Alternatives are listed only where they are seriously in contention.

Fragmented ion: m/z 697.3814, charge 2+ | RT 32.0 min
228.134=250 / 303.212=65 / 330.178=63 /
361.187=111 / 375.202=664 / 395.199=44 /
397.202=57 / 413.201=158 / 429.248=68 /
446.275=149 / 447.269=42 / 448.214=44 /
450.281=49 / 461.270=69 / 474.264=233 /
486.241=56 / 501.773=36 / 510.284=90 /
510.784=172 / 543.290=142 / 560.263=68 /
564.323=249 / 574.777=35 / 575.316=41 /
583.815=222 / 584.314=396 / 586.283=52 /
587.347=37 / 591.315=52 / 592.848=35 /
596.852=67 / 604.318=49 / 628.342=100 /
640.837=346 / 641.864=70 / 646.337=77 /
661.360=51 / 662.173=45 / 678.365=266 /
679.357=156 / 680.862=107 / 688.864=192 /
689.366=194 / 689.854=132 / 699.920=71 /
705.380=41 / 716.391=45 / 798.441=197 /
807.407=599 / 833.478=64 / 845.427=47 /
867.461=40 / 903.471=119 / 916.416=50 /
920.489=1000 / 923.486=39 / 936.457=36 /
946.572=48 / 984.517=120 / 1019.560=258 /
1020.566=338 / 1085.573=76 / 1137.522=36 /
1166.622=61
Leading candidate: LNFVLENNFKR
How sure: high
Monoisotopic mass: 1392.7514 Da
Error: -2.2 ppm
Intensity explained: 59%
Protein: Asparagine--tRNA ligase (asnS, A0AAC9GI79)
Measured neutral mass: 1392.748 Da
Residues whose order the peaks leave open: K10-R11
Peak identities: 303.212: y2; 450.281: y3; 564.323: y4; 678.365: y5; 807.407: y6; 920.489: y7; 1019.560: y8; 510.284: y8++; 1166.622: y9; 583.815: y9++; 640.837: y10++; 228.134: b2; 375.202: b3; 474.264: b4; 587.347: b5; 716.391: b6; 395.199: y6-H2O++; 903.471: y7-NH3; 501.773: y8-NH3++; 446.275: a4; 688.864: parent-NH3++; 361.187: NFV internal; 689.366: parent-NH3++ 13C

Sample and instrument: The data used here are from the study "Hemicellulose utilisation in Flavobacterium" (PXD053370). The sample derives from Flavobacterium sp. F52. Recorded for this sample: material: whole cells; medium: minimal A medium with glucose. Peptides were generated by digestion with trypsin. Instrument used: Orbitrap Fusion.